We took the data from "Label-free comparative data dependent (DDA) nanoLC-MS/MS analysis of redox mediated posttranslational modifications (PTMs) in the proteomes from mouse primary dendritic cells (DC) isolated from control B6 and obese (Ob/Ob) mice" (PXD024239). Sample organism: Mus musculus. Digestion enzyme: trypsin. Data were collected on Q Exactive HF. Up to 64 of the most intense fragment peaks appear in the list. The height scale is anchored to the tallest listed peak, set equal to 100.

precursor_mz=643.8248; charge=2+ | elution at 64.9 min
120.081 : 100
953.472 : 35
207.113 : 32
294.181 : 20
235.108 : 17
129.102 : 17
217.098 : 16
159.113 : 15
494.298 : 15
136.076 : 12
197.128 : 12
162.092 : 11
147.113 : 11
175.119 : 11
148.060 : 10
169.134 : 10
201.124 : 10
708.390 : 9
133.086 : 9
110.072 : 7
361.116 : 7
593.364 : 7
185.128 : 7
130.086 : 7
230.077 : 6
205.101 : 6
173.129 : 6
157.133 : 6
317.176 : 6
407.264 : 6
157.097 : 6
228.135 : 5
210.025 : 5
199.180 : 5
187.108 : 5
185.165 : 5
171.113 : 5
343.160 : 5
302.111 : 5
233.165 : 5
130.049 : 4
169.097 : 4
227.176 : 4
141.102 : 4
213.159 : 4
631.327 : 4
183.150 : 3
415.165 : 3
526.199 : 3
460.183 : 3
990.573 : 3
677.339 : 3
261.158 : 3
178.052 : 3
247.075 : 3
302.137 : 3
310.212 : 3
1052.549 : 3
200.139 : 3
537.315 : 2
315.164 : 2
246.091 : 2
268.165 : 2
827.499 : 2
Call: FSVGGMDVSLFK - very strong
Molecular formula: C59H91N13O17S
Precursor mass error: -2.0 ppm
Matched intensity: 64%
Termini: one end was not made by the enzyme
Order not fixed by the main ion series: F1-S2, G4-M6
Fragment assignments:
imm. F: 120.08
y1-H2O: 129.10
y1-NH3: 130.09
y1: 147.11
internal VG: 157.10
internal SV-CO: 159.11
internal SV-H2O: 169.10
internal SL-CO: 173.13
internal SV: 187.11
internal SL: 201.12
a2: 207.11
b2-H2O: 217.10
internal LF-CO: 233.17
b2: 235.11
internal GGM: 246.09
internal MD: 247.08
internal LF: 261.16
y2: 294.18
internal DVS: 302.14
internal GGMD: 361.12
y3: 407.26
y4: 494.30
y5: 593.36
y6: 708.39
y9: 953.47
y10: 1052.55